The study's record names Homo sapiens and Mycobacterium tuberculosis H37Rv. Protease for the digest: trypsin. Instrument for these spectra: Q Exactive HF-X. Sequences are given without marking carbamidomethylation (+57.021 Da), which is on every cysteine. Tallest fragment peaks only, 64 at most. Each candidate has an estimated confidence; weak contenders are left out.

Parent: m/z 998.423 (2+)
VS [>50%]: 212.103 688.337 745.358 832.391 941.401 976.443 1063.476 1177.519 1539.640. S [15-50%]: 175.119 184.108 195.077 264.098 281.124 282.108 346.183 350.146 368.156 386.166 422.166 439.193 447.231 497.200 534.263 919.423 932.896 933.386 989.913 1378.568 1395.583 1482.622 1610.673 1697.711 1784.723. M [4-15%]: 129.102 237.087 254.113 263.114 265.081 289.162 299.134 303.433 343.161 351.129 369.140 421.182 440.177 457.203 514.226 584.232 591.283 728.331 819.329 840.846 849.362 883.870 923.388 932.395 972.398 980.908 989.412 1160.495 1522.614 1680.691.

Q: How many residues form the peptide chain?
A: Residues: 21.

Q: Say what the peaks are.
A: b2 = 212.103, y16 = 1539.640, y8 = 745.358, y7 = 688.337, y11 = 976.443, y20(2+) = 941.401, y9 = 832.391, y12 = 1063.476, y13 = 1177.519, y18 = 1697.711, y4 = 447.231, y3 = 346.183, y17 = 1610.673, b4-H2O = 368.156, b5-H2O = 439.193, y10 = 919.423, b3-H2O = 281.124, y14-NH3 = 1378.568, y15 = 1482.622, b2-NH3 = 195.077, precursor-NH3(2+) = 989.913, a2 = 184.108, y1 = 175.119, y14 = 1395.583, b3-NH3 = 282.108, y5 = 534.263, y20-NH3(2+) = 932.896, b4 = 386.166, b6-NH3 = 497.200, b5 = 457.203, b3 = 299.134, b4-NH3 = 369.140, b5-NH3 = 440.177, y6 = 591.283, y16-NH3 = 1522.614, precursor-H2O(2+) = 989.412, y13-NH3 = 1160.495, y20-H2O(2+) = 932.395, b6 = 514.226, b8 = 819.329, y8-NH3 = 728.331, y18(2+) = 849.362, y18-NH3 = 1680.691, y2 = 289.162, y19-H2O(2+) = 883.870, y18-NH3(2+) = 840.846, internal-PSSA = 343.161, b7-NH3 = 584.232

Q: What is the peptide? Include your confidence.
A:
1) NPSSAGSW[Dioxidation]NSGSSGPGSTGNR - 90%